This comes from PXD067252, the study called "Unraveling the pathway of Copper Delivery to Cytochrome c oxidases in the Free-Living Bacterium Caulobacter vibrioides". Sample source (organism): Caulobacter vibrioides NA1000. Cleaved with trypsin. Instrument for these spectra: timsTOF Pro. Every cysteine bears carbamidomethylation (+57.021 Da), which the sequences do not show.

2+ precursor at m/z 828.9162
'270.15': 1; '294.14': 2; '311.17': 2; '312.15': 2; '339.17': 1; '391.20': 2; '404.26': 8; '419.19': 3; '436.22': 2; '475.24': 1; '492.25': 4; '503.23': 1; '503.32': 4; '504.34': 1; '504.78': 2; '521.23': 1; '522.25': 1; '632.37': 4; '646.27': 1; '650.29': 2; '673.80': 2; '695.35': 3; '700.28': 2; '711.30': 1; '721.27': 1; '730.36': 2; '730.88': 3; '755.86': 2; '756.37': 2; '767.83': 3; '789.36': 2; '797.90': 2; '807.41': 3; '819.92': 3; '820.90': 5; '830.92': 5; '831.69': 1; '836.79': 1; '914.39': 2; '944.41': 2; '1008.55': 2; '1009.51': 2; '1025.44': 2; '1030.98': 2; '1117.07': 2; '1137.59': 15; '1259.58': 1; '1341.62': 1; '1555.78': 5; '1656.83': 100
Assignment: TPASYEYNVEVTRK (99%)
Elemental formula: C73H113N19O25
Precursor mass error: +1.4 ppm
Intensity explained: 66%
Cleavages seen: 7 of 13
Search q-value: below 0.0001
Protein match: Fructose-1,6-bisphosphate aldolase (CCNA_03360, A0A0H3CBD8)
Location: 114-127
Protein's organism: Caulobacter vibrioides
Precursor neutral mass: 1655.818 Da
Ions assigned: 270.15 [b(3)], 339.17 [b(4)-H2O], 404.26 [y(3)], 504.78 [y(8)++], 632.37 [y(5)], 711.30 [internal-PASYEY], 755.86 [b(13)++], 756.37 [b(13)++ 13C], 819.92 [precursor-H2O++], 1008.55 [y(8)], 1025.44 [b(9)], 1137.59 [y(9)], 1555.78 [y(13)], 1656.83 [precursor]